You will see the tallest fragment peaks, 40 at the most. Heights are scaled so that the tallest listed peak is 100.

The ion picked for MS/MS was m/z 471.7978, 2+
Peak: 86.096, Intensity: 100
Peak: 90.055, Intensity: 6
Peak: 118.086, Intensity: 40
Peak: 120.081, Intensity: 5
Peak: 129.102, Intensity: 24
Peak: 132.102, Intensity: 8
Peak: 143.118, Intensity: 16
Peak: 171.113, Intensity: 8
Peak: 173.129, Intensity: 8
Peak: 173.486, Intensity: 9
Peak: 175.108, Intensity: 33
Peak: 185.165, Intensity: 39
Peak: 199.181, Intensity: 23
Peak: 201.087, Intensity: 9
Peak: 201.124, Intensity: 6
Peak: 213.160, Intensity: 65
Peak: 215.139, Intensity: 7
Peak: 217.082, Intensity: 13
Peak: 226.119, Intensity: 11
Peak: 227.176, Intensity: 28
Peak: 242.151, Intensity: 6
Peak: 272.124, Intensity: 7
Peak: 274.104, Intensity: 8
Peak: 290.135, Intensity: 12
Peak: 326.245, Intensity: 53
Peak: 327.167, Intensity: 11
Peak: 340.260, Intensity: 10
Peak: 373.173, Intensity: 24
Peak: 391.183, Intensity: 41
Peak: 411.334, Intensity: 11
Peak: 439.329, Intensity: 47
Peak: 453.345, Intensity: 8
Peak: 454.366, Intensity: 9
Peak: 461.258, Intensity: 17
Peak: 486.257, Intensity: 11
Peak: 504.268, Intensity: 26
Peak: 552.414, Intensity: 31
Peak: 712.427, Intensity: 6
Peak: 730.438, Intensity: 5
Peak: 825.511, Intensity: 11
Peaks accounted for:
86.096: imm(L/I)
118.086: y1
175.108: y2
185.165: a2
199.181: int(LL-CO)
213.160: b2
215.139: int(IT)
217.082: int(TD)
227.176: int(LL)
272.124: y3-H2O
274.104: int(TDG)
290.135: y3
326.245: b3
340.260: int(LLI)
373.173: y4-H2O
391.183: y4
411.334: a4
439.329: b4
453.345: int(LLII)
486.257: y5-H2O
504.268: y5
552.414: b5
712.427: y7-H2O
730.438: y7
825.511: b8
Peptide call: VLLIITDGV
How sure: 80%
Also possible: VLLLLTDGV, probability 15%
Mass alone cannot separate the I and L versions.

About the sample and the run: The sample was sourced from Homo sapiens. Sample details: run type: fraction series; strain: SK-N-MC expressing HLA-A*02:01; material: cells; health: Ewing sarcoma; treatment: interferon gamma; dose: 100 IU/mL; time: 24 h; extract: HLA class I peptides (bb7.2 immunoprecipitation); fraction: 1. The peptides were not produced by a protease digestion step. The mass spectrometer used was Orbitrap Fusion, with HCD as the fragmentation method.